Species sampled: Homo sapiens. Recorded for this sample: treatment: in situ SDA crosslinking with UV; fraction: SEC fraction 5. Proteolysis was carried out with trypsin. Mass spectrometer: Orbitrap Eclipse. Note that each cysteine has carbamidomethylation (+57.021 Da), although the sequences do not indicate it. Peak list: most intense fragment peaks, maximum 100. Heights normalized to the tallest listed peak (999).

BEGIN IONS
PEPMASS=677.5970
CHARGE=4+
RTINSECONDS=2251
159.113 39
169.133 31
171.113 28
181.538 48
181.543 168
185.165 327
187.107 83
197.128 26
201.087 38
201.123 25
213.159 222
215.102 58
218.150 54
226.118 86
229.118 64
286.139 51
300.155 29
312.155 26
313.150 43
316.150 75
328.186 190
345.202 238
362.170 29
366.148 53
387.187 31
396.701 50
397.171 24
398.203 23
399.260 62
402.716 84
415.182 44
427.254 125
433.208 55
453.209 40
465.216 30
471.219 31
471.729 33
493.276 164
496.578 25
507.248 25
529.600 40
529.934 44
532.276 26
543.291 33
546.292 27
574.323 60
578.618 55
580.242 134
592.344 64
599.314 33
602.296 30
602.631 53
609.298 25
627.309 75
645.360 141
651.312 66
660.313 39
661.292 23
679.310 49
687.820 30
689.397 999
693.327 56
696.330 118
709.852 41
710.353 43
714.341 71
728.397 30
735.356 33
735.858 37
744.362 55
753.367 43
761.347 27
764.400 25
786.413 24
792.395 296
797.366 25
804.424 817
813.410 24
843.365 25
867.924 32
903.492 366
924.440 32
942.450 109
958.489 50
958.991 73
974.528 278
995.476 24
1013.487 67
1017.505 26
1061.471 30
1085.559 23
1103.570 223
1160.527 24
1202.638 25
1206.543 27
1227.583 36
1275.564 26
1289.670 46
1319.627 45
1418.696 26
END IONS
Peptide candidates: {"VIDVFAM(ox)PQSGTGVSVEAVDPVFQAK": "confident, 99%"}
Modifications: oxidation on M7
Elemental formula: C121H191N29O39S
Monoisotopic mass: 2706.3575 Da
Matched intensity: 74%
Bonds covered: 18 of 25
Protein: 26S proteasome non-ATPase regulatory subunit 14 (PSMD14, O00487)
Position in protein: 69-94
Taxon: Homo sapiens
Neutral mass: 2706.359 Da
Order not fixed by the main ion series: V1-I2, P8-Q9, S10-G13, F23-Q24, A25-K26
Fragment matches: 159.11 is internal-VS-CO, 169.13 is internal-PV-CO, 171.11 is internal-AV, 185.17 is a2, 187.11 is internal-VS, 197.13 is internal-PV, 201.09 is internal-EA, 201.12 is y2-NH3, 213.16 is b2, 215.10 is internal-DV, 218.15 is y2, 226.12 is internal-PQ, 229.12 is internal-ID, 286.14 is internal-AVD, 300.16 is internal-VEA, 312.16 is internal-VDP, 313.15 is internal-PQS, 316.15 is internal-SVE, 328.19 is b3, 345.20 is y6 2+, 362.17 is internal-DVF, 366.15 is internal-FAM(ox), 387.19 is internal-SVEA, 399.26 is a4, 402.72 is y7 2+, 415.18 is internal-EAVD, 427.25 is b4, 433.21 is internal-DVFA, 465.22 is internal-VFAM(ox), 471.22 is internal-PQSGT, 493.28 is y4, 543.29 is internal-PVFQA, 574.32 is b5, 592.34 is y5, 645.36 is b6, 689.40 is y6, 728.40 is b7-CH4SO, 764.40 is a7, 786.41 is y7-H2O, 792.40 is b7, 804.42 is y7, 903.49 is y8, 958.49 is y19 2+, 958.99 is y19 2+ isotope, 974.53 is y9, 1017.51 is b9, 1085.56 is y10-H2O, 1103.57 is y10, 1202.64 is y11, 1289.67 is y12, 1319.63 is b13, 1418.70 is b14